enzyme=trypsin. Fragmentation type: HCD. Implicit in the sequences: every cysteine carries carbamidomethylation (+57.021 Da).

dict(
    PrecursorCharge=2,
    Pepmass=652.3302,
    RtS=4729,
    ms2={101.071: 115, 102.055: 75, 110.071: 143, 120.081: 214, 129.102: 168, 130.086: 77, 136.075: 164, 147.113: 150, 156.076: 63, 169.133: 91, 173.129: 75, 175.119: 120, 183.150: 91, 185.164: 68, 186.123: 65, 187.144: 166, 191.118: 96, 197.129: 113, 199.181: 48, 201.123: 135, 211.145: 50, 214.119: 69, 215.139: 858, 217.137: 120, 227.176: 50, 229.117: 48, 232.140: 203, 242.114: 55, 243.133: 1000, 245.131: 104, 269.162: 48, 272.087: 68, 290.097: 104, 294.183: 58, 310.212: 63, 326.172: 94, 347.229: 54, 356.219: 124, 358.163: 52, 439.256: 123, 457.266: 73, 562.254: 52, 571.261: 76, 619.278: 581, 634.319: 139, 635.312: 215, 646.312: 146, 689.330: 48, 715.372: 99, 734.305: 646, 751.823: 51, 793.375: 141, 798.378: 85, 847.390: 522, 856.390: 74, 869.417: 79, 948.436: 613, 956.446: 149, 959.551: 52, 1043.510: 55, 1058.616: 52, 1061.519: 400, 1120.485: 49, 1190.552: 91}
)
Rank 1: LELTLDGTNDGR
Assignment confidence: secure, 99%
Next best: -
Mods: none
Formula: C53H90N16O22
Calculated monoisotopic mass: 1302.6416 Da
Backbone bonds with an ion: 9 of 11
Precursor neutral mass: 1302.646 Da
Fragment assignments: immonium E 102.055 | y1 175.119 | LD-28 internal 201.123 | a2 215.139 | LD internal 229.117 | y2 232.140 | b2 243.133 | b3 356.219 | b4-18 439.256 | b4 457.266 | y5 562.254 | y6 619.278 | y7 734.305 | y8 847.390 | y9 948.436 | y10-18 1043.510 | y10 1061.519 | y11 1190.552